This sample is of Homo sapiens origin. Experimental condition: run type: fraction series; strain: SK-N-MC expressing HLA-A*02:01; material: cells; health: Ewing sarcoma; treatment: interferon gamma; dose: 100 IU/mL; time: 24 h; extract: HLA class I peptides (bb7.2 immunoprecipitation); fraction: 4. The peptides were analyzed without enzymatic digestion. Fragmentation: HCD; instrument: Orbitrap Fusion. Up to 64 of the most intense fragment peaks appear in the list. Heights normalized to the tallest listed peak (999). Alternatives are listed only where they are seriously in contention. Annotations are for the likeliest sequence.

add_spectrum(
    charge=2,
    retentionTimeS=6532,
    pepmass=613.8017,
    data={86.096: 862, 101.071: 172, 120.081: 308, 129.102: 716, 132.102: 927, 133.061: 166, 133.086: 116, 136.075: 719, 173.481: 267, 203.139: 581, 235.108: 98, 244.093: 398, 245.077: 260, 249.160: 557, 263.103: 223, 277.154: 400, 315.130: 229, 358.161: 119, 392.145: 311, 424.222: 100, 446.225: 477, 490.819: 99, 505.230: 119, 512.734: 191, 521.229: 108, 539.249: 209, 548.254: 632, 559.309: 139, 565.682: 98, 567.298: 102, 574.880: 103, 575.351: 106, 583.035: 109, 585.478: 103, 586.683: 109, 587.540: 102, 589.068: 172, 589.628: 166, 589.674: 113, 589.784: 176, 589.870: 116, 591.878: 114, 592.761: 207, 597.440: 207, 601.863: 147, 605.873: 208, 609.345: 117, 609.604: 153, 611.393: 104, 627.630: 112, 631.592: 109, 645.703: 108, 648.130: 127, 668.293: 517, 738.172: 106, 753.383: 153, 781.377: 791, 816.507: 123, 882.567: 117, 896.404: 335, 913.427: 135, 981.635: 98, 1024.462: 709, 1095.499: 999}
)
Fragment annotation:
86.096 → immonium L/I
101.071 → immonium Q
120.081 → immonium F
132.102 → y1
136.075 → immonium Y
203.139 → y2
235.108 → int. FD-CO
244.093 → int. DQ
245.077 → int. DE
249.160 → a2
263.103 → int. FD
277.154 → b2
315.130 → int. DQA
358.161 → int. DEI
392.145 → int. FDE
424.222 → b3
446.225 → y4
505.230 → int. LFDE
539.249 → b4
559.309 → y5
668.293 → b5
753.383 → a6
781.377 → b6
896.404 → b7
1024.462 → b8
1095.499 → b9
Peptide: YLFDEIDQAL
Estimated confidence: confident
Mods: none | Monoisotopic mass: 1225.5867 Da | Precursor mass error: +1.8 ppm | Matched intensity: 63% | Observed mass: 1225.589 Da